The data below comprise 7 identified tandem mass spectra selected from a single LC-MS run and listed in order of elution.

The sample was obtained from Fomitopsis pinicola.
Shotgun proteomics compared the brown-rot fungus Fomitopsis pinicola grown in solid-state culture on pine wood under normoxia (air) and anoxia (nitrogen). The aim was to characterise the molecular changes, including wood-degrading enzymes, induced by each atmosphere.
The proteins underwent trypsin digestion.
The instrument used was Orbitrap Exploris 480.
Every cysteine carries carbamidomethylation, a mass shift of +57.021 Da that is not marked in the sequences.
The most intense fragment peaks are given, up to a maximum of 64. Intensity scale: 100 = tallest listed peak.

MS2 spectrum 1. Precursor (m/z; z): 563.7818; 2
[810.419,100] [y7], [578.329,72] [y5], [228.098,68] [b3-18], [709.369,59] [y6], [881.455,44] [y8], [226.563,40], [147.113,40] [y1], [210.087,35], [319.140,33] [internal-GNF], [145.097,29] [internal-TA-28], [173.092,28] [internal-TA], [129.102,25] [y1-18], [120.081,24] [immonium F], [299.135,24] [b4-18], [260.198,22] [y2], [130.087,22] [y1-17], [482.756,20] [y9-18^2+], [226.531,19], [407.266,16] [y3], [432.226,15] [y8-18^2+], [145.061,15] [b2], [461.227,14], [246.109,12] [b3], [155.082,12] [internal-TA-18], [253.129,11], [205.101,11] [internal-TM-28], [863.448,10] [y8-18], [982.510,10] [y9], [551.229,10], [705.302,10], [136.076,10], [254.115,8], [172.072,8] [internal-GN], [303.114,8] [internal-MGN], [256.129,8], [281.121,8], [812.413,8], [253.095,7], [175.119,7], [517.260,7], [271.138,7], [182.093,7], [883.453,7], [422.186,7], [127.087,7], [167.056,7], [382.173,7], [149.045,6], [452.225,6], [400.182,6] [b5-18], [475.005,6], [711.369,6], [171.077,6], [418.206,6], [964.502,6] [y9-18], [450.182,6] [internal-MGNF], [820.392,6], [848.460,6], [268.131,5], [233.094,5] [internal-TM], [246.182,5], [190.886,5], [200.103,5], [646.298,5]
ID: GSTATMGNFLK
Reliability: 0.99
Lower-ranked matches: none
Modified residues: none
Precursor error: +0.2 ppm
Intensity explained: 70%

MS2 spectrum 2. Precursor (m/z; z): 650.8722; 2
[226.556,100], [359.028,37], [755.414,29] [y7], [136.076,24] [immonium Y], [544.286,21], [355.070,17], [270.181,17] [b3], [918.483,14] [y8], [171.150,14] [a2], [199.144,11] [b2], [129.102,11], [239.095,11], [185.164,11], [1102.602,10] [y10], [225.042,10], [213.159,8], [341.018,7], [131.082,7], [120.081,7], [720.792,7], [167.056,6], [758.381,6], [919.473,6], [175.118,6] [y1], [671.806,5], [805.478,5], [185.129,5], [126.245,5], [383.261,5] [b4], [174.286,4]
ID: VVALYPQNIAGR
Reliability: 0.90
Lower-ranked matches: none
Modified residues: none
Precursor error: -0.1 ppm
Intensity explained: 30%

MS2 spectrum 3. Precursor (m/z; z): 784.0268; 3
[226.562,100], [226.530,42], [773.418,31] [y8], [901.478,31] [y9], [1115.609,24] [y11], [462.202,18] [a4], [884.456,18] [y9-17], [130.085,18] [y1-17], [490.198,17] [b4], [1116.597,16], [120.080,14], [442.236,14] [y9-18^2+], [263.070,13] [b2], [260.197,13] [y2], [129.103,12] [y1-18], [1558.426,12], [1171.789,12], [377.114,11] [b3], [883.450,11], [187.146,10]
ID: M(+15.99)DNIAGDGDCGLTLQDGANGVLK
Reliability: 0.90
Lower-ranked matches: none
Modified residues: oxidation on M1
Precursor error: +0.4 ppm
Intensity explained: 50%

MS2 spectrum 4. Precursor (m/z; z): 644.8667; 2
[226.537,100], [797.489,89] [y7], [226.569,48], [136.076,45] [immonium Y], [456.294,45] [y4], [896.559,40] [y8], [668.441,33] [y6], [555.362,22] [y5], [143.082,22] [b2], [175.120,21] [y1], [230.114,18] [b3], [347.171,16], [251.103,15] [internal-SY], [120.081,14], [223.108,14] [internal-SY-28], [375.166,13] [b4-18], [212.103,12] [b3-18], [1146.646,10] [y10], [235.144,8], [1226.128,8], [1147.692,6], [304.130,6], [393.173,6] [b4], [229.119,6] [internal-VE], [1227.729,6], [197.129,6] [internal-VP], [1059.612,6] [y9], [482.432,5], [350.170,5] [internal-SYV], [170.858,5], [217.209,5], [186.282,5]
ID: AASYVELVPLAR
Reliability: 0.99
Lower-ranked matches: none
Modified residues: none
Precursor error: +0.1 ppm
Intensity explained: 65%

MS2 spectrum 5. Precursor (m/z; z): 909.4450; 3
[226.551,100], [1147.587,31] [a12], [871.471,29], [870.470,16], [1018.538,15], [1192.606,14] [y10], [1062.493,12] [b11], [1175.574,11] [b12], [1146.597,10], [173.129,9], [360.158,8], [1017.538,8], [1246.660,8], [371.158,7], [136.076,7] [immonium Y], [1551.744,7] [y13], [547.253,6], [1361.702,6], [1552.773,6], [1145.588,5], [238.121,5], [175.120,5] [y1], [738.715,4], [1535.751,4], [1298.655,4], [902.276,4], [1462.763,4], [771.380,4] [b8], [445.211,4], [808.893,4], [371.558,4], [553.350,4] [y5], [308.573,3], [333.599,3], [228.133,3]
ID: RSPTGSANYAGLPFDPYDYTPLPAR
Reliability: 0.90
Lower-ranked matches: none
Modified residues: none
Precursor error: -0.2 ppm
Intensity explained: 25%

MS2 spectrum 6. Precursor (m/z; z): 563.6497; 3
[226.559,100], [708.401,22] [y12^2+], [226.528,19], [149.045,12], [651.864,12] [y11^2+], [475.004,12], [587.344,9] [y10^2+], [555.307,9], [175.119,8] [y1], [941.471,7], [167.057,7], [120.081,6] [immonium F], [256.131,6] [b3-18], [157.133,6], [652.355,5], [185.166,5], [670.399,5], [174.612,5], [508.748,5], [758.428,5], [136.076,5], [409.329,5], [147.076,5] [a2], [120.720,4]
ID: SSVLETIVGRDFLPR
Reliability: 0.90
Lower-ranked matches: none
Modified residues: none
Precursor error: +0.9 ppm
Intensity explained: 24%

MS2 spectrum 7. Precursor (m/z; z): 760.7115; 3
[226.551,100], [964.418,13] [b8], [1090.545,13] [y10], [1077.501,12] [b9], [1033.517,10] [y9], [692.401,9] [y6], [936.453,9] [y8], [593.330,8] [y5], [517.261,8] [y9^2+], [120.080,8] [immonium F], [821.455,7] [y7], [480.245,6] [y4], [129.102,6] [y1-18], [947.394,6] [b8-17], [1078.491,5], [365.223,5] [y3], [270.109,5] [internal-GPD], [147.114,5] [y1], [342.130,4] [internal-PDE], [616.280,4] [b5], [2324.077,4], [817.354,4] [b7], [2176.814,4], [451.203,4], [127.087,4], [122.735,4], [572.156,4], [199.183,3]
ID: SDLYHNSFLLGPDEVLDFAK
Reliability: 0.99
Lower-ranked matches: none
Modified residues: none
Precursor error: +0.7 ppm
Intensity explained: 52%